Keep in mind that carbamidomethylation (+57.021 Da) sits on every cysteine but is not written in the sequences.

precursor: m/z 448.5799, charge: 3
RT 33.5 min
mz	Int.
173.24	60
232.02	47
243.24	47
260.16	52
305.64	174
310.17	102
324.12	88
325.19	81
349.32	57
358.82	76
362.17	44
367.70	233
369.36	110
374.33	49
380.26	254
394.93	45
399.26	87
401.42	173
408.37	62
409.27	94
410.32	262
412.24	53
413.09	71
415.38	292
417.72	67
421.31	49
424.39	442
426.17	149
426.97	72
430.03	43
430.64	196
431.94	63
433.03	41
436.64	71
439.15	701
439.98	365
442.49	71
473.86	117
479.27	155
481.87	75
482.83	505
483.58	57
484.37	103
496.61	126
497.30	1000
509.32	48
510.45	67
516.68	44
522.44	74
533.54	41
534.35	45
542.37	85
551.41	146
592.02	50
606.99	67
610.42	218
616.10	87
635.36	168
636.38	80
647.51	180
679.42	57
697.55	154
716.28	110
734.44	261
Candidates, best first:
#1 IEHPGLSIGDTAK[Label:13C(6)] 0.99
Elemental formula: C52[13C]6H96N16O20 | Calculated monoisotopic mass: 1342.7188 Da | Explained intensity: 49% | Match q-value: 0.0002 | Neutral mass: 1342.718 Da | Residues whose order the peaks leave open: P4-G5, G9-D10, T11-K13
Fragment assignments: 497.30 y5, 482.83 y10++, 424.39 b8++, 415.38 b8-H2O++, 734.44 b7, 380.26 b3, 367.70 b7++, 610.42 y6, 647.51 b6, 305.64 y6++, 479.27 y5-H2O, 697.55 y7, 551.41 y11++, 324.12 b6++, 616.10 y12++, 510.45 b10++, 679.42 y7-H2O, 349.32 y7++, 243.24 b2, 534.35 b5

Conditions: Material from Mus musculus was analysed. Sample conditions: strain: TtT/GF; material: cultured cells; silac mix: vehicle (light) and SB431542 TGFβ receptor I inhibitor (heavy); fraction: fraction 7. Protein digestion was performed with trypsin. These spectra were measured on LTQ Orbitrap. Fragments were measured at unit resolution, so match them within 0.5 m/z.